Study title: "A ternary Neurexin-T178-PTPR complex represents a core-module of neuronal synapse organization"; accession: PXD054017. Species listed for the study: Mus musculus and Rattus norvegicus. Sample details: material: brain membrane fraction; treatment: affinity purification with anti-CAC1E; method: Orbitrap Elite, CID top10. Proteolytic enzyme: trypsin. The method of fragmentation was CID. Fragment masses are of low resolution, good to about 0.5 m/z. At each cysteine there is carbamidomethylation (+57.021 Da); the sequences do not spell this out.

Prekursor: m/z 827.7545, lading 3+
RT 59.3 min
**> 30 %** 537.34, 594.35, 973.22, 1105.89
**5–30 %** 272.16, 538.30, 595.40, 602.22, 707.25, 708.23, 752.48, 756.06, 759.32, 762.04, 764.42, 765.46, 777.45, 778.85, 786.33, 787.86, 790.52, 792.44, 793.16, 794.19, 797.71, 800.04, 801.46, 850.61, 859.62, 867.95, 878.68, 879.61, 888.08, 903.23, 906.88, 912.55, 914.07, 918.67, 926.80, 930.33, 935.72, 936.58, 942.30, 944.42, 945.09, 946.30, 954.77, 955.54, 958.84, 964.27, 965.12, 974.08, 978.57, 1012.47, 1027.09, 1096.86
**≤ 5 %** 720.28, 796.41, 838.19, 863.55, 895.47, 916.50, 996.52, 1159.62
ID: RNSPAFLSTDLGDEDVGLGPPAPR [90%]
Modified residues: none
Explained intensity: 50%
Backbone bonds with an ion: 8 of 23
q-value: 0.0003
Stretches of unproven order: R1-L7, S8-E14, P20-A22, P23-R24
Interpreted peaks: 272.16 (y2), 537.34 (y5), 538.30 (y5 isotope), 594.35 (y6), 595.40 (y6 isotope), 752.48 (b14++), 764.42 (y8), 765.46 (y8 isotope), 786.33 (b7), 850.61 (b16-H2O++), 859.62 (b16++), 863.55 (y9), 888.08 (b17++), 944.42 (b18++), 973.22 (b19++), 1012.47 (b20-H2O++), 1105.89 (y22++ or b22++)